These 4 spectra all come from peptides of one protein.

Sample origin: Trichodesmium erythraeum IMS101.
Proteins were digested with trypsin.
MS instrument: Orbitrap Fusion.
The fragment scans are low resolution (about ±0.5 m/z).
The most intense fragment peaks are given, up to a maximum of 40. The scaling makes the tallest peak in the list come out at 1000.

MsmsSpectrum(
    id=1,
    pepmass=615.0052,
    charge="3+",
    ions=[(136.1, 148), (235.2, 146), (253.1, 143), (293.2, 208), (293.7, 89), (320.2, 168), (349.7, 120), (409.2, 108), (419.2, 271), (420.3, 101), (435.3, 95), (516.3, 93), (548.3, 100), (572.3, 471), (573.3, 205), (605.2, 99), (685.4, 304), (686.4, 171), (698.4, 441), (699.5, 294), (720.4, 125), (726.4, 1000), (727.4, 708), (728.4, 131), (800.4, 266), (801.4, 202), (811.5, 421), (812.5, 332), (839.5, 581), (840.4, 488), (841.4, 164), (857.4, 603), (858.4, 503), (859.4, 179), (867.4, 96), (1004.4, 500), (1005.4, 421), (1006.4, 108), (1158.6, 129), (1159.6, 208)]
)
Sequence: YVRPPIIFGDIYRPH [99%]
Fragment assignments: 136.1 is immonium Y, 235.2 is a2 or y2-H2O, 253.1 is y2, 409.2 is y3, 419.2 is b3, 516.3 is b4, 572.3 is y4, 573.3 is y4 isotope, 685.4 is y5, 686.4 is y5 isotope, 698.4 is a6, 726.4 is b6, 800.4 is y6, 839.5 is b7, 857.4 is y7, 1004.4 is y8, 1158.6 is b10

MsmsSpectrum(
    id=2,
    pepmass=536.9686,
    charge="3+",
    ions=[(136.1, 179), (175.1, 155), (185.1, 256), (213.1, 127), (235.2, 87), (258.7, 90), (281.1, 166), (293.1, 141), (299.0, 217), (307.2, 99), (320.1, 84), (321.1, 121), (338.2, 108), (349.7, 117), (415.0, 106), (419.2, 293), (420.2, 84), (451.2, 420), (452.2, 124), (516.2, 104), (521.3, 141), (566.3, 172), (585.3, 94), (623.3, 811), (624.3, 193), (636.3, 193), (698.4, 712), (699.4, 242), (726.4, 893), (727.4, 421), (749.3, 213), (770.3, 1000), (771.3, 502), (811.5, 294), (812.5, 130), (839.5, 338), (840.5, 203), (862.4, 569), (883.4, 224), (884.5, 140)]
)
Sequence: YVRPPIIFGDIYR [99%]
Fragment assignments: 136.1 is immonium Y, 175.1 is y1, 235.2 is a2, 258.7 is b4 2+, 307.2 is b5 2+, 320.1 is y2-H2O, 321.1 is y2-NH3, 338.2 is y2, 419.2 is b3, 451.2 is y3, 452.2 is y3 isotope, 516.2 is b4, 566.3 is y4, 623.3 is y5, 624.3 is y5 isotope, 636.3 is b11 2+, 726.4 is b6, 727.4 is b6 isotope, 770.3 is y6, 771.3 is y6 isotope, 839.5 is b7, 840.5 is b7 isotope, 883.4 is y7, 884.5 is y7 isotope

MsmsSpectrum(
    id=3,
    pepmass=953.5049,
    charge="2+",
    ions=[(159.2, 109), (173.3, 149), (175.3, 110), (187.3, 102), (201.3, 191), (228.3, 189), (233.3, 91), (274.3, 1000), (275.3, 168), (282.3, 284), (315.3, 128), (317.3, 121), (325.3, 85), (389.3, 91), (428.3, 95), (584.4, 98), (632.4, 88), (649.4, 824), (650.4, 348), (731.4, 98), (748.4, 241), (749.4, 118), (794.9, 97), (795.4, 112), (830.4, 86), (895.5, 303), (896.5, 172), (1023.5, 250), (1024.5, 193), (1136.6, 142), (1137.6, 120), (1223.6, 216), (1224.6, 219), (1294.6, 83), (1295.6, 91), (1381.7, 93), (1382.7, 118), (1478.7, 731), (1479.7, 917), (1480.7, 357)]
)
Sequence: ISVQPSASLQFVPYDVR [99%]
Fragment assignments: 173.3 is a2, 175.3 is y1, 201.3 is b2, 274.3 is y2, 282.3 is b3-H2O, 389.3 is y3, 428.3 is b4, 584.4 is a6, 632.4 is y5-NH3, 649.4 is y5, 650.4 is y5 isotope, 731.4 is y6-NH3, 748.4 is y6, 749.4 is y6 isotope, 794.9 is y14-H2O 2+, 895.5 is y7, 896.5 is y7 isotope, 1023.5 is y8, 1024.5 is y8 isotope, 1136.6 is y9, 1137.6 is y9 isotope, 1223.6 is y10, 1294.6 is y11, 1381.7 is y12, 1478.7 is y13

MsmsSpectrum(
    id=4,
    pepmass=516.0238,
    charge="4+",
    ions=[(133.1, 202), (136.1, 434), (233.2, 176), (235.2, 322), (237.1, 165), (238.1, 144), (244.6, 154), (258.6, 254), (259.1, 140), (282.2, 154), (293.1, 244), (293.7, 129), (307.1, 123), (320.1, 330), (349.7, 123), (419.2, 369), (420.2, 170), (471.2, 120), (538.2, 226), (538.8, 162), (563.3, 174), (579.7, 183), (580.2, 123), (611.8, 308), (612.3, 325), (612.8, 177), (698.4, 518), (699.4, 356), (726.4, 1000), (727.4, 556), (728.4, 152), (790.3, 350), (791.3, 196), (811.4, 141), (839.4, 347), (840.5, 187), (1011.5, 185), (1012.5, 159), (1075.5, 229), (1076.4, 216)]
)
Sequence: YVRPPIIFGDIYRPHAM[+15.9949] [99%]
Fragment assignments: 136.1 is immonium Y, 235.2 is a2, 237.1 is y2, 258.6 is b4 2+, 307.1 is b5 2+, 419.2 is b3, 471.2 is y4, 538.2 is y9 2+, 563.3 is b14 3+, 579.7 is b10 2+, 612.3 is y10 2+, 698.4 is a6, 726.4 is b6, 727.4 is b6 isotope, 790.3 is y6, 791.3 is y6 isotope, 811.4 is a7, 839.4 is b7, 840.5 is b7 isotope, 1075.5 is y9

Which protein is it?
5-methyltetrahydropteroyltriglutamate--homocysteine methyltransferase (metE, Q117R7).

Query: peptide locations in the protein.
ISVQPSASLQFVPYDVR (311-327), YVRPPIIFGDIYR (507-519), YVRPPIIFGDIYRPH (507-521), YVRPPIIFGDIYRPHAM (507-523).

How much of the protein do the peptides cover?
5%, that is 34 of 744 residues.